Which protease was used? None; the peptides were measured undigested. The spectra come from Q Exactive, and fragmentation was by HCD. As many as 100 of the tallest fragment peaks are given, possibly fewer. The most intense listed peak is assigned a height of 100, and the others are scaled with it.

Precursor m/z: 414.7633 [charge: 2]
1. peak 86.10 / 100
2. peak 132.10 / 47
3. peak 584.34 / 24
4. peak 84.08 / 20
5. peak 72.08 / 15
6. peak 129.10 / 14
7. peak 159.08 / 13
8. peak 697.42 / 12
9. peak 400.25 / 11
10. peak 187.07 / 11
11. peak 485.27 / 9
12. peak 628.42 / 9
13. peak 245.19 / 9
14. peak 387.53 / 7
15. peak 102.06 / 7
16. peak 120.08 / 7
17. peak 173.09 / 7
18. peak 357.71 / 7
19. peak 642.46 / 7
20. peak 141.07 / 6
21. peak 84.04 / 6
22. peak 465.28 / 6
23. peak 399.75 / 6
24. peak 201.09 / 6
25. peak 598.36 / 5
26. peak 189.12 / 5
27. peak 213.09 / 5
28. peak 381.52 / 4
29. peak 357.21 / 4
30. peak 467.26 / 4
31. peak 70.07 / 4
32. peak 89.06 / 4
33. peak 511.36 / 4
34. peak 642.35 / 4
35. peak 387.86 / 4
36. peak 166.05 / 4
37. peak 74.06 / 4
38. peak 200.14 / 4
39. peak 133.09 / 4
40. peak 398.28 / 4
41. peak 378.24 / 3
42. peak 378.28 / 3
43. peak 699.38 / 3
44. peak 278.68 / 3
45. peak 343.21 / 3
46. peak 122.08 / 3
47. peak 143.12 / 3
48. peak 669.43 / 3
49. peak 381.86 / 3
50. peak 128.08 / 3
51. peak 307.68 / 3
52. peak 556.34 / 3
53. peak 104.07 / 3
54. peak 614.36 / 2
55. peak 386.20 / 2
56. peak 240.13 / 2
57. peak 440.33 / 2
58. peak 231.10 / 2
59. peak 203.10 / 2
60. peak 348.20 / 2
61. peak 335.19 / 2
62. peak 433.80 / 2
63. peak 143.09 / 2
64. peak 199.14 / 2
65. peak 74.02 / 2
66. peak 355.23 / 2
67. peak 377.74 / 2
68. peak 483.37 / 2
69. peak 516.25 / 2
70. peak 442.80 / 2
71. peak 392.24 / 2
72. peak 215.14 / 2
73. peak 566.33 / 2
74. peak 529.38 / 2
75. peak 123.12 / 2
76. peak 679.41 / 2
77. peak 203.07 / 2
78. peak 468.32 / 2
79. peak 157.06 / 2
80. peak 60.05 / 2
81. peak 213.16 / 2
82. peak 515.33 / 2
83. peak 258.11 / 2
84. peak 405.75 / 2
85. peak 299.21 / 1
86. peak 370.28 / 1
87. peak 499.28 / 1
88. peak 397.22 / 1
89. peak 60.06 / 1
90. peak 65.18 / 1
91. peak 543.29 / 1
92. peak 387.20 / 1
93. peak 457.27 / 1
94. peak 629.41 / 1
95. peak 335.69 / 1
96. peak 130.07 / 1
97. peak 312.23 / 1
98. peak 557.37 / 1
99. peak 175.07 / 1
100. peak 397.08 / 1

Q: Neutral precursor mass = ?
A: 827.512 Da, where the mass equals 2 times (m/z − 1.00728).

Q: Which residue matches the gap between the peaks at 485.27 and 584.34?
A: Taking the difference yields 99.07, in agreement with valine (V), residue mass 99.07.

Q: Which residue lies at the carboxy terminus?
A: Leucine or isoleucine, written L/I.

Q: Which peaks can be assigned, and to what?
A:
  132.10 y1
  245.19 y2
  642.46 y6
  187.07 b2
  258.11 b3
  386.20 b4
  485.27 b5
  584.34 b6
  697.42 b7
  377.74 y7-NH3++
  467.26 b5-H2O
  566.33 b6-H2O
  679.41 b7-H2O
  159.08 a2
  457.27 a5
  556.34 a6
  669.43 a7
  173.09 internal EA-CO
  199.14 internal VV
  200.14 internal AK
  201.09 internal EA
  213.16 internal VL
  299.21 internal AKV
  312.23 internal VVL
  398.28 internal AKVV
  72.08 V immonium
  84.04 E-H2O immonium
  84.08 K-NH3 immonium
  86.10 L/I immonium
  102.06 E immonium

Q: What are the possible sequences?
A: GEAKVVLL - very high, 99%

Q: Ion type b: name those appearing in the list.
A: b2, b3, b4, b5, b6 and b7.

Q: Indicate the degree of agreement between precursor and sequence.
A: Calculation gives m/z 414.7631, hence an error of +0.5 ppm.